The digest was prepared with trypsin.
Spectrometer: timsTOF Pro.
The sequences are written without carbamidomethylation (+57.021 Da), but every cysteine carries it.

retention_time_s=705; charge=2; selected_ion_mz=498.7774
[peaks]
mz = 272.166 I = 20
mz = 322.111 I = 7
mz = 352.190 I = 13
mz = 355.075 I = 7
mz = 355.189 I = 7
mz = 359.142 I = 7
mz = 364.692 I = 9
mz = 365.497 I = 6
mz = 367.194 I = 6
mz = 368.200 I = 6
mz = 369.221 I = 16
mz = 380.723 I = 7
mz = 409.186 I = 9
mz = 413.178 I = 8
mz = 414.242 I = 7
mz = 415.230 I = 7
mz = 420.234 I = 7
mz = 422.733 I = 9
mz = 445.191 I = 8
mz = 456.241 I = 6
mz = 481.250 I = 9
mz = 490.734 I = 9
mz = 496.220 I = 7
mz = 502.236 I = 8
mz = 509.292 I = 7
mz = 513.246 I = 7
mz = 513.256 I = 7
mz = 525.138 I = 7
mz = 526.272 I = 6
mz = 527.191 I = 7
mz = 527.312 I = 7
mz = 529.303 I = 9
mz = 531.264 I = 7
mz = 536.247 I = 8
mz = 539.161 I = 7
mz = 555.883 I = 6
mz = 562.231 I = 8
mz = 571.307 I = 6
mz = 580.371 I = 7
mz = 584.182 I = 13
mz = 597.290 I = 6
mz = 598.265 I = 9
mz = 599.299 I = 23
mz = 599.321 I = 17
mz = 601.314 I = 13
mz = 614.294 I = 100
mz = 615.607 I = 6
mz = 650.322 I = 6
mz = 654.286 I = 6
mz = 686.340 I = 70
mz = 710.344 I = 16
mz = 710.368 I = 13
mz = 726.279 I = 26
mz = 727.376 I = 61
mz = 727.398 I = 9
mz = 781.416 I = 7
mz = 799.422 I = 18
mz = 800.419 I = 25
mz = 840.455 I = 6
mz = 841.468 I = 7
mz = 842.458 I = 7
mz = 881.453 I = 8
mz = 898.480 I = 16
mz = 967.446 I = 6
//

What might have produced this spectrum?
VGILTSNHR
Reliability: probable, 85%
Lower-ranked matches: VPLSTEPPR picked at isotope +1 (unlikely, 10%)
The fragments do not clearly separate these candidates.

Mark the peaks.
- 614.29: y(5)
- 727.38: y(6)
- 710.37: y(6)-NH3
- 409.19: y(3)-NH3
- 496.22: y(4)-NH3
- 355.19: y(6)-H2O²⁺
- 513.26: y(4)
- 840.46: y(7)